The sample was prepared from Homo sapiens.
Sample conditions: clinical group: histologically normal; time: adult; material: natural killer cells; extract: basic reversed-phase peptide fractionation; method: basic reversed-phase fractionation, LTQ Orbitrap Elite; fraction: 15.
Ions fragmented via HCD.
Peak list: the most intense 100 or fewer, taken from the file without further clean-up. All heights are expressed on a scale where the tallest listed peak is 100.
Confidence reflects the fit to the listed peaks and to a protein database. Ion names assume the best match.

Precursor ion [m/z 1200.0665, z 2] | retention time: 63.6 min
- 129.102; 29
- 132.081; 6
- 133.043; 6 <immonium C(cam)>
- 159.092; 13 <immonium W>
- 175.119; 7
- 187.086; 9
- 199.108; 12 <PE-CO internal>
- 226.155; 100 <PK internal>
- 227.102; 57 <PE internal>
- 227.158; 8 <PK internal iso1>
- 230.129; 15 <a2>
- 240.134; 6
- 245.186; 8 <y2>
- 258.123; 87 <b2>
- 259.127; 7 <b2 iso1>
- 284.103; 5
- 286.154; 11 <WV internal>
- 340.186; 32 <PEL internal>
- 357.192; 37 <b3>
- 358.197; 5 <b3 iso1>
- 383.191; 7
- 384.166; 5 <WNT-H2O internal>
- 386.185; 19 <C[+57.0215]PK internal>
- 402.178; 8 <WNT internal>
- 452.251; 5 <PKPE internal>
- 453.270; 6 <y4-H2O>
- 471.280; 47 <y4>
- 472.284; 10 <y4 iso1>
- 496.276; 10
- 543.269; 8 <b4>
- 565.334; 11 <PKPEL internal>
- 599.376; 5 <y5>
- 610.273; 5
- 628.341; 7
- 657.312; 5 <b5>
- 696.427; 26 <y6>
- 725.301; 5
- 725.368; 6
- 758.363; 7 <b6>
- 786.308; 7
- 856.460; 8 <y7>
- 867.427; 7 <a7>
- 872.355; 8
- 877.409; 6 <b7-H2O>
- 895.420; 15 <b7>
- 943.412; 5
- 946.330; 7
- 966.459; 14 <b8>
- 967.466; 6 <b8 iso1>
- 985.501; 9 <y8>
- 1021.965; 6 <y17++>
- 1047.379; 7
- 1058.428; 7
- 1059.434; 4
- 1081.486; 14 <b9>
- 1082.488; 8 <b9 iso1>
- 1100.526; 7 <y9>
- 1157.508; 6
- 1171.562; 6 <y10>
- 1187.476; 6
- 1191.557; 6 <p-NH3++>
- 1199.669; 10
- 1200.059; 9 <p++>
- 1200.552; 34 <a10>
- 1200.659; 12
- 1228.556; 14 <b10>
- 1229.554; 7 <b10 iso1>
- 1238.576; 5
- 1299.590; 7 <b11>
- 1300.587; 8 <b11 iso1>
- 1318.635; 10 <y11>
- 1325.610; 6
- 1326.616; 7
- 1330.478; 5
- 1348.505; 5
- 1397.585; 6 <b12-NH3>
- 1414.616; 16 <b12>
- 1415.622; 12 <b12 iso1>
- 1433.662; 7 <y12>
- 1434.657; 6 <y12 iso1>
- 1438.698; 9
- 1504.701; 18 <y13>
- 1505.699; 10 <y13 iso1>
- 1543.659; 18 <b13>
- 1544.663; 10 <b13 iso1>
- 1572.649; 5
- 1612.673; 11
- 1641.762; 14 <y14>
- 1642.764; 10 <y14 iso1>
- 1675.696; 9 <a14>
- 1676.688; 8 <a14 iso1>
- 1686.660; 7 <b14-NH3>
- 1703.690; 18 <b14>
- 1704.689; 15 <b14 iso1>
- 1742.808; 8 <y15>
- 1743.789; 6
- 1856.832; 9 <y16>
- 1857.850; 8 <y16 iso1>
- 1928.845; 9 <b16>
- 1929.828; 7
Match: AWVWNTHADFADEC[+57.0215]PKPELL
Estimated probability: 99%
Alternative assignments: none found
Modified residues: carbamidomethylation on C14
Theoretical neutral mass: 2398.1052 Da
Intensity explained: 80%
Bond coverage: 16 of 19
Protein match: Ran-specific GTPase-activating protein (RANBP1, P43487)
Location: 119-138
Stretches of unproven order: A1-W2, P17-E18